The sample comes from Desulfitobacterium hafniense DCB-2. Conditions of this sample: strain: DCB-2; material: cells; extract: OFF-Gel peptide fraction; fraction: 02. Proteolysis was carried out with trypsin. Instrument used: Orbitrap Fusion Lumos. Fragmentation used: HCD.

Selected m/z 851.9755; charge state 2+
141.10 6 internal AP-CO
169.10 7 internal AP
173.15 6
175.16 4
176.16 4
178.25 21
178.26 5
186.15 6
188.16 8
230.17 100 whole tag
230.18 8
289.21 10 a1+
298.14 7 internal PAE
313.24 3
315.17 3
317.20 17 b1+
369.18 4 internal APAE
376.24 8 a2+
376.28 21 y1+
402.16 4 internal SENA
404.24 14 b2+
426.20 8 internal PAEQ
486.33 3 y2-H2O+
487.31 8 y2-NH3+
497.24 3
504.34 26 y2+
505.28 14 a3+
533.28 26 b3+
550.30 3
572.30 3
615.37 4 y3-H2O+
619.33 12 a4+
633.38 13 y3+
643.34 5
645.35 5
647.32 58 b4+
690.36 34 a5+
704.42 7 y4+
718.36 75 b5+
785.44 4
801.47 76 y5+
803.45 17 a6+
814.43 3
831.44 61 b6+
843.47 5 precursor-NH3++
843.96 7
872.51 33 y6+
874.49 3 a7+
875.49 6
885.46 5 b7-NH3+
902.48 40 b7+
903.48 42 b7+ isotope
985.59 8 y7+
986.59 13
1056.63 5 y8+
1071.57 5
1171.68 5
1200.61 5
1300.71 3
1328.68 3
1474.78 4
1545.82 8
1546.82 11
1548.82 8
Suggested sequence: (tmt)-SSENALAPAEQK(tmt)
Match confidence: very strong
Also possible: -
PTMs: a TMT 6/10/11-plex tag on the N-terminus and a TMT 6/10/11-plex tag on K12 | Molecular formula: C67[13C]8H125N17[15N]2O25 | Explained intensity: 82% | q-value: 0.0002 | Stretches of unproven order: none